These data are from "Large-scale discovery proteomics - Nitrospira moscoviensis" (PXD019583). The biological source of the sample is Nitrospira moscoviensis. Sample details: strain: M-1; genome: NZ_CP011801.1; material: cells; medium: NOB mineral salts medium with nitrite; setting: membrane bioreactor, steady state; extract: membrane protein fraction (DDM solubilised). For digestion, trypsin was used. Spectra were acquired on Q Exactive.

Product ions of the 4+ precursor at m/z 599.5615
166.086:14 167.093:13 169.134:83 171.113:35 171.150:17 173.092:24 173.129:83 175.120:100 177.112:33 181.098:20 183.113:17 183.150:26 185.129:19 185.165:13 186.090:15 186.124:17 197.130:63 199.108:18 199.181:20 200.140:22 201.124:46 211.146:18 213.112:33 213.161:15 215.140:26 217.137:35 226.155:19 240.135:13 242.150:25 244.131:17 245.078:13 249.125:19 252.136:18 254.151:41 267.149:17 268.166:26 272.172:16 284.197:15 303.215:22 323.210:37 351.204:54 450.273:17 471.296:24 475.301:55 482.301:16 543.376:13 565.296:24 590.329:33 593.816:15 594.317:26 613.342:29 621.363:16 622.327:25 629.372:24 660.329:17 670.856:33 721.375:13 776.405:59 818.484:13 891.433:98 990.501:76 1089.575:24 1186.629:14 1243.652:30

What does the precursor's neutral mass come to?
Result 2394.217 Da; calc: (m/z − 1.00728) × 4.

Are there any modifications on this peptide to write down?
No.

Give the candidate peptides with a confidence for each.
VGSMLTAFFTPGPVVDWDTAKR
Estimated confidence: 99%

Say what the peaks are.
175.120 y1, 244.131 b3, 252.136 int(PGP), 254.151 int(GPV), 303.215 y2, 351.204 int(PGPV), 450.273 int(PGPVV), 475.301 y4, 565.296 int(PGPVVD), 590.329 y5, 593.816 y10^2, 622.327 y11^2, 670.856 y12^2, 721.375 y13^2, 776.405 y6, 891.433 y7, 990.501 y8, 1089.575 y9, 1186.629 y10, 1243.652 y11

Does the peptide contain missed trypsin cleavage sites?
After K21; 1 in total.

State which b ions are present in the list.
b3.